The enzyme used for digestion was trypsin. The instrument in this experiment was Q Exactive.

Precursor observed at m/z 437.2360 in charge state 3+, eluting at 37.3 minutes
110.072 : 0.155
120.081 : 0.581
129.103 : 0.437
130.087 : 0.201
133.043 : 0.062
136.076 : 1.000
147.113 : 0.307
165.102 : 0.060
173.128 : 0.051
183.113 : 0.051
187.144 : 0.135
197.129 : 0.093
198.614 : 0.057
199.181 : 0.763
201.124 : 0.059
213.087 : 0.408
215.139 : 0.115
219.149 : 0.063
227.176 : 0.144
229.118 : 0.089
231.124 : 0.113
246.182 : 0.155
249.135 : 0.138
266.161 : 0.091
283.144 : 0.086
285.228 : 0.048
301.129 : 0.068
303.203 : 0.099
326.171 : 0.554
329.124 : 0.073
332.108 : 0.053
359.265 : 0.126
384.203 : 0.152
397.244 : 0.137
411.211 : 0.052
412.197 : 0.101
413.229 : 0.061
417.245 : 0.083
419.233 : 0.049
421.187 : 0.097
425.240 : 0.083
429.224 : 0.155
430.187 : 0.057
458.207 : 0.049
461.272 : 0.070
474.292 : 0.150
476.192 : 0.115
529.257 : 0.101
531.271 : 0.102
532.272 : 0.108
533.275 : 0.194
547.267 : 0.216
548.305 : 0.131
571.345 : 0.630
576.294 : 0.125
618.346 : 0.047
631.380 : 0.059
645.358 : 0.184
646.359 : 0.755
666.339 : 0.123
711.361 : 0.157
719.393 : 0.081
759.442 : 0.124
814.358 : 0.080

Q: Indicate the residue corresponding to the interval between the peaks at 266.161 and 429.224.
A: The residue mass of tyrosine (Y) is 163.063, which matches the gap of 163.063.

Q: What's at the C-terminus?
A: Residue: lysine (K).

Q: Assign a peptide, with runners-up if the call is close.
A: KHYFYPDLVK
Confidence: 0.99

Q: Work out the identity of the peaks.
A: 110.072 -> imm. H | 120.081 -> imm. F | 129.103 -> y1-H2O | 130.087 -> y1-NH3 | 136.076 -> imm. Y | 147.113 -> y1 | 246.182 -> y2 | 249.135 -> b2-NH3 | 266.161 -> b2 | 326.171 -> internal PDL | 359.265 -> y3 | 411.211 -> b3-H2O | 412.197 -> b3-NH3 | 425.240 -> internal PDLV | 429.224 -> b3 | 474.292 -> y4 | 571.345 -> y5 | 576.294 -> b4

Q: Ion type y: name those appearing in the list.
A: y1, y2, y3, y4 and y5.

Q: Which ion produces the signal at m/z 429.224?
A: You are looking at b3 at m/z 429.224, which corresponds to the first 3 residues (KHY), charge 1+.

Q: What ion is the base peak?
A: The identity of the m/z 136.076 peak is imm. Y: the immonium ion of tyrosine.